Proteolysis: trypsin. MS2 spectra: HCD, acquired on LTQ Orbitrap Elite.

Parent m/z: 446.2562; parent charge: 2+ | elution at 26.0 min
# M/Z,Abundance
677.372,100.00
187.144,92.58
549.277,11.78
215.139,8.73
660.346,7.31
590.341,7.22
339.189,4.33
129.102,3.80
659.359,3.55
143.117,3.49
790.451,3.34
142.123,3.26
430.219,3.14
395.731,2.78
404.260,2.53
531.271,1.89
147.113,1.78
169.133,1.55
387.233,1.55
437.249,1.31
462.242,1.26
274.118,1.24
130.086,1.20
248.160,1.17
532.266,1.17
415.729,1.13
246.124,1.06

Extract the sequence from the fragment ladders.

A precursor at m/z 446.2562 with charge 2+ means a neutral mass of 890.498 Da.

y ladder as read from the C-terminus, with water plus a proton (19.018) as the base:
y1 147.113: +128.095 = K
y2 248.160: +101.047 = T
y3 404.260: +156.100 = R
y4 590.341: +186.081 = W
y5 677.372: +87.031 = S
y6 790.451: +113.079 = L/I
Step from the last y ion to MH+: 101.05 = T

Calculated mass 890.497 Da; matched peptide TISWRTK. The mass differences alone cannot distinguish L from I.

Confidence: 99%
Annotation: {"y1-H2O": 129.102, "y1-NH3": 130.086, "y1": 147.113, "a2": 187.144, "b2": 215.139, "int SW-CO": 246.124, "y2": 248.160, "int SW": 274.118, "y5++": 339.189, "y3-NH3": 387.233, "y6++": 395.731, "y3": 404.260, "int SWR": 430.219, "p-H2O++": 437.249, "y4": 590.341, "y5-H2O": 659.359, "y5-NH3": 660.346, "y5": 677.372, "y6": 790.451}